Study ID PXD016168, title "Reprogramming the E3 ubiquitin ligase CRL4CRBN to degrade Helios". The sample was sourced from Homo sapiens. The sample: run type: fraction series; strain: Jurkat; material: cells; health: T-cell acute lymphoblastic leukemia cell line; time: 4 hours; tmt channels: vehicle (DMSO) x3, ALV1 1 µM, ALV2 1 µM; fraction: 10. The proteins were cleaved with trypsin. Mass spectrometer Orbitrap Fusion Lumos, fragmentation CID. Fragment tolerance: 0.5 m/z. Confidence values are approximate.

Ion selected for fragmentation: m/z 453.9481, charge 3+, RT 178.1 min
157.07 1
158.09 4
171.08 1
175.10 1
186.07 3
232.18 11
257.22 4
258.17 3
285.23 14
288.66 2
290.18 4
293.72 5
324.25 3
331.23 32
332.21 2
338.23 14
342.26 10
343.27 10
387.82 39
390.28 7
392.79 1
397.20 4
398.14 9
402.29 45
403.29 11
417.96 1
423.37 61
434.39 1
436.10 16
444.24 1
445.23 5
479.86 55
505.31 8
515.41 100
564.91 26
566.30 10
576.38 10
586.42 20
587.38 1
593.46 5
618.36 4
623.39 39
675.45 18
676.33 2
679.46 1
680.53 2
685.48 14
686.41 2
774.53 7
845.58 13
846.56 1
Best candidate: [TMT6plex]-FQAVVALAVGR
Conf.: 99%
Monoisotopic mass: 1358.8237 Da | Precursor mass error: -0.9 ppm | Matched intensity: 77% | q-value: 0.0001 | Protein: Condensin complex subunit 1 (NCAPD2, Q15021) | Residues: 402-412
Interpreted peaks: 158.09: y_1-NH3; 232.18: y_2; 293.72: y_6++; 331.23: y_3; 338.23: b_4++; 343.27: y_7++; 387.82: b_5++; 402.29: y_4; 403.29: y_4 isotope; 423.37: b_6++; 479.86: b_7++; 505.31: b_2; 515.41: y_5 or b_8++; 564.91: b_9++; 576.38: b_3; 586.42: y_6; 587.38: y_6 isotope; 593.46: b_10++; 675.45: b_4; 676.33: b_4 isotope; 685.48: y_7; 686.41: y_7 isotope; 774.53: b_5; 845.58: b_6; 846.56: b_6 isotope